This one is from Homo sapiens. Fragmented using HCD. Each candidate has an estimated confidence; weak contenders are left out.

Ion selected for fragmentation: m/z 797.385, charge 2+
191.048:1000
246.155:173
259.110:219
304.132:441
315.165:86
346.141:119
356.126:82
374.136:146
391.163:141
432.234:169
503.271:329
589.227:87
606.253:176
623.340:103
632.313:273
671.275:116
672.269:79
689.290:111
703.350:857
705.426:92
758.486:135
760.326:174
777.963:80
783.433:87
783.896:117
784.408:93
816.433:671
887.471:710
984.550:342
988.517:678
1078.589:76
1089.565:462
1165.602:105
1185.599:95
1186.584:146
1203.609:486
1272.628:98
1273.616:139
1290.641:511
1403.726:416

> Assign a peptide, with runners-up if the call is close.
(carb)-M(ox)LSNTTAIAEAWAR
Posterior probability: 99%

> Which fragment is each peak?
{"b1": 191.048, "y2": 246.155, "b2": 304.132, "LSN internal": 315.165, "b3": 391.163, "y3": 432.234, "y4": 503.271, "b5-NH3": 589.227, "b5": 606.253, "y5": 632.313, "b6-H2O": 689.290, "y6": 703.350, "b7-H2O": 760.326, "y7": 816.433, "y8": 887.471, "y9": 988.517, "y10": 1089.565, "y11-H2O": 1185.599, "y11-NH3": 1186.584, "y11": 1203.609, "y12-H2O": 1272.628, "y12-NH3": 1273.616, "y12": 1290.641, "y13": 1403.726}

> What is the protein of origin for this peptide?
Tubulin alpha-1A chain (TUBA1A, Q71U36), residues 377 to 390 (other genes whose proteins hold it: 6).

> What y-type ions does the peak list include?
y2, y3, y4, y5, y6, y7, y8, y9, y10, y11, y12 and y13.

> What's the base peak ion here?
You are looking at b1 at m/z 191.048, which corresponds to the first residue (M), charge 1+.